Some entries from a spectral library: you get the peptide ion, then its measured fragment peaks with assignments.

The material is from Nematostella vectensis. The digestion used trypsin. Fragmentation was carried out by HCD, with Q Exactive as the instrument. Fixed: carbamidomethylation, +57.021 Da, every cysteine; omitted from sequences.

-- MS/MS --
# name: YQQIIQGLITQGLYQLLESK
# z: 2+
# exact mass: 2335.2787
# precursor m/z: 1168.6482
Product m/z | Relative intensity | ion
420.187 | 100.00 | b3
292.129 | 71.34 | b2
533.272 | 69.34 | b4
1562.877 | 67.19 | y14
1279.689 | 66.06 | y11
1392.773 | 45.12 | y12
1050.582 | 38.45 | y9
1690.937 | 37.87 | y15
1804.017 | 36.45 | y16
242.150 | 34.52 | QI internal
1673.916 | 27.93 | y15-NH3
476.271 | 24.30 | y4
880.475 | 23.91 | y7
214.155 | 22.50 | QI-CO internal
234.145 | 22.33 | y2
944.519 | 21.37 | b8
646.355 | 21.31 | b5
589.355 | 20.51 | y5
717.413 | 19.03 | y6
363.187 | 17.86 | y3
1178.644 | 16.88 | y10
345.176 | 16.05 | y3-H2O
505.276 | 15.43 | a4
1505.855 | 15.06 | y13
355.234 | 14.69 | QII internal
181.097 | 13.79 | 
257.124 | 12.78 | QQ internal
831.432 | 12.24 | b7
353.182 | 11.77 | 
1917.114 | 11.69 | y17
403.159 | 10.99 | b3-NH3
275.102 | 10.92 | b2-NH3
466.264 | 10.12 | 
1692.914 | 9.91 | 
1057.604 | 9.51 | b9
516.244 | 9.28 | b4-NH3
774.411 | 9.28 | b6
370.209 | 8.44 | QQI internal
618.362 | 8.40 | a5
814.406 | 8.32 | b7-NH3
341.218 | 8.14 | 
483.291 | 8.06 | QQII internal
1161.615 | 7.97 | y10-NH3
405.216 | 7.74 | LYQ internal
629.332 | 7.67 | b5-NH3
703.376 | 7.50 | 
927.498 | 7.39 | b8-NH3
917.511 | 7.36 | 
700.392 | 7.35 | y6-NH3
993.562 | 7.25 | y8
488.250 | 7.24 | 
412.254 | 7.17 | IIQG internal
299.170 | 6.96 | IQG internal
686.348 | 6.92 | 
1672.939 | 6.80 | y15-H2O
899.495 | 6.41 | 
601.331 | 6.30 | 
816.461 | 6.09 | 
1087.613 | 5.87 | 
523.288 | 5.77 | 
309.155 | 5.64 | 
804.426 | 5.62 | 
197.128 | 5.58 | 
661.326 | 5.58 | 
Probability correct: 99%

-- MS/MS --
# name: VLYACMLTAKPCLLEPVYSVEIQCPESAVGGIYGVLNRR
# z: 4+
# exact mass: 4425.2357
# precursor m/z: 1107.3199
Product m/z | Relative intensity | ion
1332.183 | 100.00 | y24++
1059.543 | 47.98 | y19++
1234.129 | 41.57 | y22++
1152.590 | 38.47 | y21++
995.019 | 31.87 | y18++
938.478 | 27.91 | y17++
874.448 | 25.79 | y16++
1638.331 | 25.73 | y29++
1109.070 | 20.85 | y20++
1396.699 | 19.84 | y25++
794.436 | 19.42 | y15++
1763.887 | 19.08 | b15
376.224 | 16.80 | b3
741.399 | 16.75 | 
1192.949 | 15.93 | y32+++ isotope
913.482 | 14.82 | 
613.296 | 11.94 | PCLLE internal
1405.363 | 11.72 | y37+++
738.330 | 11.67 | b6
888.458 | 11.09 | y24+++
1327.335 | 10.34 | y35+++
1284.156 | 10.24 | 
1023.498 | 10.04 | b9
851.413 | 9.67 | b7
371.175 | 9.53 | PCL internal
929.965 | 8.79 | y17-NH3++
1453.243 | 8.65 | y26++
1351.009 | 8.43 | y36+++
1005.485 | 8.41 | b9-H2O
1283.672 | 8.16 | 
484.259 | 7.62 | PCLL internal
360.192 | 6.93 | PVY internal
1159.275 | 6.91 | 
447.270 | 6.89 | 
395.139 | 6.88 | YAC internal
1135.259 | 6.88 | y30+++
1051.036 | 6.80 | y19-NH3++
1230.313 | 6.64 | y33+++
1323.671 | 6.53 | y24-NH3++
784.438 | 6.49 | 
969.975 | 6.40 | 
1192.619 | 6.37 | y32+++
675.335 | 6.14 | PVYSVE internal
812.443 | 5.95 | 
1274.001 | 5.84 | y34+++
429.213 | 5.69 | 
1099.033 | 5.63 | 
1026.568 | 5.56 | 
331.202 | 5.47 | 
681.381 | 5.28 | y13++
934.453 | 5.26 | b8-H2O
1387.690 | 5.19 | y25-H2O++
639.258 | 5.09 | 
1551.737 | 5.09 | 
823.421 | 5.04 | a7
671.353 | 5.03 | 
528.280 | 4.93 | 
607.290 | 4.81 | b5
882.448 | 4.75 | b15++
1634.848 | 4.75 | b14
878.434 | 4.74 | 
1051.524 | 4.63 | 
1104.162 | 4.49 | 
752.346 | 4.49 | 
Probability correct: 99%